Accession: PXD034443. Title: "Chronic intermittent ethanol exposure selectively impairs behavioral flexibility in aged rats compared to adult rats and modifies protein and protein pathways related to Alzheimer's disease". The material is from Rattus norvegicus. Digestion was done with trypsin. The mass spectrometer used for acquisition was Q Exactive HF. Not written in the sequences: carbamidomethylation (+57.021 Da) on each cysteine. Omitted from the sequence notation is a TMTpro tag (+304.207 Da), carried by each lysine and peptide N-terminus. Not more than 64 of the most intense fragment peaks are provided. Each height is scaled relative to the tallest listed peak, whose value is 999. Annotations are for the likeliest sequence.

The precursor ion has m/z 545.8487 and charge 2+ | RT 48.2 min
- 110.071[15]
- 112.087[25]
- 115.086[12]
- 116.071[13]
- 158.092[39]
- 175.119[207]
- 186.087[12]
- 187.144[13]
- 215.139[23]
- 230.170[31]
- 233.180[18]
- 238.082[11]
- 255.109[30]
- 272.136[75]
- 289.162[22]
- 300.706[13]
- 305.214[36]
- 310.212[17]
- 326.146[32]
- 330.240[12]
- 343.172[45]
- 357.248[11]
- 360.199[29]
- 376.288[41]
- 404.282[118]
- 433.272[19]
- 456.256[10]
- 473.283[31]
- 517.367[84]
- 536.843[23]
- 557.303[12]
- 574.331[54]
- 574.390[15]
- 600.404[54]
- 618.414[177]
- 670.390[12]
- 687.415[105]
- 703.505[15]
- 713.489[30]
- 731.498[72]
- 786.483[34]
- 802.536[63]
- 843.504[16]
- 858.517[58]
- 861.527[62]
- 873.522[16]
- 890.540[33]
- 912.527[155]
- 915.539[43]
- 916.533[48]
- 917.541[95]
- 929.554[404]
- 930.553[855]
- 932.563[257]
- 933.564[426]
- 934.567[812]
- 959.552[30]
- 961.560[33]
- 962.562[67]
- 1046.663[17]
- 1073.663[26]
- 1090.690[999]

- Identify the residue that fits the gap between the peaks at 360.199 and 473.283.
  A residue mass of 113.084, that of leucine or isoleucine (L/I), matches the observed gap of 113.084.

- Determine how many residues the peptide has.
  The peptide has 7 residues.

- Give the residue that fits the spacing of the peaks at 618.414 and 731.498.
  A difference of 113.084 is observed; it matches leucine or isoleucine (L/I), residue mass 113.084.

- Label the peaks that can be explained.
  y1 +R: 175.119
y2 +N: 289.162
y3 +A: 360.199
y4 +I: 473.283
y5 +T: 574.331
y6 +I: 687.415
b1 +V: 404.282
b2 +I: 517.367
b3 +T: 618.414
b4 +I: 731.498
b5 +A: 802.536
y1-NH3: 158.092
y2-NH3: 272.136
y3-NH3: 343.172
y4-NH3: 456.256
y5-NH3: 557.303
y6-NH3: 670.390
b3-H2O: 600.404
b4-H2O: 713.489
a1: 376.288
a4: 703.505
prec-H2O++: 536.843
prec: 1090.690
imm R-NH3: 112.087
whole tag: 305.214

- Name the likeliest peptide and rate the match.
  1. VITIANR - 0.99

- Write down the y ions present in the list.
  y1, y2, y3, y4, y5 and y6.

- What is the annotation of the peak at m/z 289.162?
  What appears at m/z 289.162 is y2, namely the last 2 residues (NR), charge 1+.

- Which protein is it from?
  Dihydropyrimidinase-related protein 5 (Dpysl5, Q9JHU0), residues 232 to 238.